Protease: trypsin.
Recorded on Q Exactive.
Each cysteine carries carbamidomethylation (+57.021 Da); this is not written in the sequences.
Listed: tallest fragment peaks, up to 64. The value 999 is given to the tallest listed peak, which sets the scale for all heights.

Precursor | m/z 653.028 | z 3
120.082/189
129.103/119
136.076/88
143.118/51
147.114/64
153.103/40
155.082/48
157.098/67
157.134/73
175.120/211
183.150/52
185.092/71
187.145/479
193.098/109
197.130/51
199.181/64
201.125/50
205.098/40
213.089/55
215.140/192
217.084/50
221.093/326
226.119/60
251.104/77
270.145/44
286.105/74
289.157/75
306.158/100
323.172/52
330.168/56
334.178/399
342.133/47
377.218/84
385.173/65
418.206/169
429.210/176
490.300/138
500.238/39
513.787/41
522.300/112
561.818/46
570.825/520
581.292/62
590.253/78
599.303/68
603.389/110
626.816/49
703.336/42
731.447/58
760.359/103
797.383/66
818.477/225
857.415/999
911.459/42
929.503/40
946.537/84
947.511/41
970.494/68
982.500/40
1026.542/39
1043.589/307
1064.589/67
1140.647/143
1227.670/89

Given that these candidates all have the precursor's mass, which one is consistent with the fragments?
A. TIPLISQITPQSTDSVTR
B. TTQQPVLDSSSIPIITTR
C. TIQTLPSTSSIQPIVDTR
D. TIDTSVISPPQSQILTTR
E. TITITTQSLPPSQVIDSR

Answer: D
Matched b and y ions stand at 2 for A, 5 for B, 3 for C, 14 for D and 2 for E.

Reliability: 99%
Fragment matches: 570.825 y10++ | 187.145 a2+ | 1043.589 y9+ | 818.477 y7+ | 175.120 y1+ | 215.140 b2+ | 1140.647 y10+ | 490.300 y4+ | 522.300 y9++ | 603.389 y5+ | 1227.670 y11+ | 377.218 y3+ | 946.537 y8+ | 185.092 internal-SP | 599.303 b6-H2O+ | 157.098 internal-SP-CO | 226.119 internal-PQ | 731.447 y6+ | 330.168 b3+ | 323.172 internal-PPQ | 197.130 b2-H2O+ | 217.084 internal-DT | 201.125 internal-IS | 561.818 y10-H2O++ | 513.787 y9-NH3++ | 929.503 y8-NH3+ | 500.238 b5-H2O+